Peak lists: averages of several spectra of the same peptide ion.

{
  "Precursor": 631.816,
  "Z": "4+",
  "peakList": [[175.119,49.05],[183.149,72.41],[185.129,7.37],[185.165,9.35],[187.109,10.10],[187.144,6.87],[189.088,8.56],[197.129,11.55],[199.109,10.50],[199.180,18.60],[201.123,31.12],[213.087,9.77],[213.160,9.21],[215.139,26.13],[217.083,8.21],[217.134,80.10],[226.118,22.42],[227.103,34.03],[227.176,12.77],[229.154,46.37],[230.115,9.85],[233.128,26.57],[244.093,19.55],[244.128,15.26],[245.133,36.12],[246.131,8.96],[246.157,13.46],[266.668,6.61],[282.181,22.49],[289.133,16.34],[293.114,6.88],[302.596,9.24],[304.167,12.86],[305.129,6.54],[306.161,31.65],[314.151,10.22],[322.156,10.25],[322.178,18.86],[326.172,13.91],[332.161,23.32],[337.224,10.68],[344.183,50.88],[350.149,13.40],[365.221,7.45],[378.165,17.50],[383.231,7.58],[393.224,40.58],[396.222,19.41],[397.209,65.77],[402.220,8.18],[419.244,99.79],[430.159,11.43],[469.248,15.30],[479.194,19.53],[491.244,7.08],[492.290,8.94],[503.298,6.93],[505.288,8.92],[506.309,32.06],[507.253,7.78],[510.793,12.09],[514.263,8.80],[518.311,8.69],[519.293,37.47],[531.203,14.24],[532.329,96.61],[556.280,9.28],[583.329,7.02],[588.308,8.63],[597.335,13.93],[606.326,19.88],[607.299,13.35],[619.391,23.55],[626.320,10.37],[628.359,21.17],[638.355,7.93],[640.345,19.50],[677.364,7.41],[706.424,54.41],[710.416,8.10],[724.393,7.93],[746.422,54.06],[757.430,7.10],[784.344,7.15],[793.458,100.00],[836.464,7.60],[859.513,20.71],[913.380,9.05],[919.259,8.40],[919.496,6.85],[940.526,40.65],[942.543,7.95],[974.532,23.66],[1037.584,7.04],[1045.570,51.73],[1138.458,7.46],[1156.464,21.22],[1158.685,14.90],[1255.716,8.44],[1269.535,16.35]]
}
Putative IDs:
- WYEFTGEQDLPLADLDVILMR: very high
Mods: none
Molecular formula: C116H174N26O35S
Calculated monoisotopic mass: 2523.2356 Da
Matched intensity: 35%
Cleavages seen: 14 of 20
Matched peaks: y1 175.119, y4++ 266.668, internal PLA 282.181, y2-NH3 289.133, y2 306.161, a2 322.156, internal DLP 326.172, b2 350.149, internal EFT 378.165, internal PLAD 397.209, y3-NH3 402.220, y3 419.244, internal GEQD 430.159, b3 479.194, y4 532.329, y11++ 628.359, y6 746.422, b6 784.344, y7 859.513, b7 913.380, y8 974.532, y9 1045.570, b9-H2O 1138.458, b9 1156.464, y11 1255.716, b10 1269.535

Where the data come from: The sample is from Escherichia coli. The fragmentation method was HCD.